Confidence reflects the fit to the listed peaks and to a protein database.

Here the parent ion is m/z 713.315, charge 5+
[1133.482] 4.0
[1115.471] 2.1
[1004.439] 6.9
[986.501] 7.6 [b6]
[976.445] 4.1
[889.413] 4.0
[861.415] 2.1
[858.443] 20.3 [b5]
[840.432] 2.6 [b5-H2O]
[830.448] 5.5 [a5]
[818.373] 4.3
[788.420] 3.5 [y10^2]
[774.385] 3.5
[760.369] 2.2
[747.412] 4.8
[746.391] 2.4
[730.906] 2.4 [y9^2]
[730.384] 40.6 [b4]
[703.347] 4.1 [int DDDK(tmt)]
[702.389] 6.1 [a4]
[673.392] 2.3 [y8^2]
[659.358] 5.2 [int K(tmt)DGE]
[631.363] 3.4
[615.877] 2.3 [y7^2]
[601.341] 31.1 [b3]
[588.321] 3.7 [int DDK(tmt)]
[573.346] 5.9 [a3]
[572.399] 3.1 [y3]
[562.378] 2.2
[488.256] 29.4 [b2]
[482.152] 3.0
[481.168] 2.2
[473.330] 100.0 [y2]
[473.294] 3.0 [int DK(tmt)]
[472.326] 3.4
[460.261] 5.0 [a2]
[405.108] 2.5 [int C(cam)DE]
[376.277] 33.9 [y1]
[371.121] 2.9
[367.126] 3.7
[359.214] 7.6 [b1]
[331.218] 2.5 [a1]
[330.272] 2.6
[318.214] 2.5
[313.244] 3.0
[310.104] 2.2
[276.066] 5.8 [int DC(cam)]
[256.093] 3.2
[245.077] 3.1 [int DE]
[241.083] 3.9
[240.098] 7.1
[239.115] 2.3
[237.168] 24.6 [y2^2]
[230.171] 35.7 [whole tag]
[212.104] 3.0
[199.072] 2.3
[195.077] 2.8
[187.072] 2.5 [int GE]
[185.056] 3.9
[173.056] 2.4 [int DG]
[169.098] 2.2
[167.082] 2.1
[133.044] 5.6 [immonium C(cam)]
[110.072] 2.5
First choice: (tmt)-EELEQQT(ph)DGDC(cam)DEEDDDK(tmt)DGEVPK(tmt)
Reliability: 0.99
PTMs: a TMT 6/10/11-plex tag on the N-terminus, phosphorylation on T7, carbamidomethylation on C11, a TMT 6/10/11-plex tag on K18 and a TMT 6/10/11-plex tag on K24; Chemical formula: C133[13C]12H228N32[15N]3O64PS; Calculated mass: 3561.5434 Da; Explained intensity: 79%; Cleavages seen: 13 of 23; From protein: Translocation protein SEC62 (Sec62, Q8BU14); Organism: Mus musculus

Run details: Sample: Mus musculus. Islet proteins digested, TMT labeled, sequential TiO2 enrichment of phosphopeptides and formerly sialylated N-linked glycopeptides; LC-MS/MS on Orbitrap Fusion Lumos and Q Exactive HF. Conditions of this sample: strain: C57BL/6J; material: pancreatic islets.